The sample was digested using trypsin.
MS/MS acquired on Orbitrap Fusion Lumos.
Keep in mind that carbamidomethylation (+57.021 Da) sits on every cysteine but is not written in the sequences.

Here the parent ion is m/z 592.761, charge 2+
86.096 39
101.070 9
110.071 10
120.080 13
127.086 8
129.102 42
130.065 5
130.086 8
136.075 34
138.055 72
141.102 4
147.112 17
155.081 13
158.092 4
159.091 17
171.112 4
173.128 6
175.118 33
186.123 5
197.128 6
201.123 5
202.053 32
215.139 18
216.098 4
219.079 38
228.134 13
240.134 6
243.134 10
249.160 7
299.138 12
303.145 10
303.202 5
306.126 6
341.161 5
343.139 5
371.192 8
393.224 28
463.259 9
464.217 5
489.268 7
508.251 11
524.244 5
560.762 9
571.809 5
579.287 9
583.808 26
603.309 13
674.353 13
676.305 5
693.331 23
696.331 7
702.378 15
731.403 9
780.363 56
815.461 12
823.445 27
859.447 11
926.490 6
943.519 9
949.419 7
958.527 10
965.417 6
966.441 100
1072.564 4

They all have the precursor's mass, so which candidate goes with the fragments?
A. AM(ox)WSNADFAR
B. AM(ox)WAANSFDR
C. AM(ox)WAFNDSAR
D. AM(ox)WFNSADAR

The answer is A, AM(ox)WSNADFAR. b and y ions matched: 8 for A, 5 for B, 4 for C and 4 for D.

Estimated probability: 0.99
Labelled peaks: y(1) 175.118, y(3) 393.224, y(4) 508.251, y(5) 579.287, y(6) 693.331, y(7) 780.363, y(8) 966.441, b(2) 219.079, y(1)-17 158.092, y(6)-17 676.305, y(8)-17 949.419, b(2)-64 155.081, b(3)-64 341.161, precursor-64^2 560.762, Imm-F 120.080, Imm-W 159.091
Further peaks fit a co-eluting peptide: LEQLVNADGVK/2 at m/z 593.33, with y(1) 147.112, b(2) 243.134, y(3) 303.202, b(3) 371.192, y(5) 489.268, y(6) 603.309, y(7) 702.378, y(8) 815.461, y(9) 943.519, y(10) 1072.564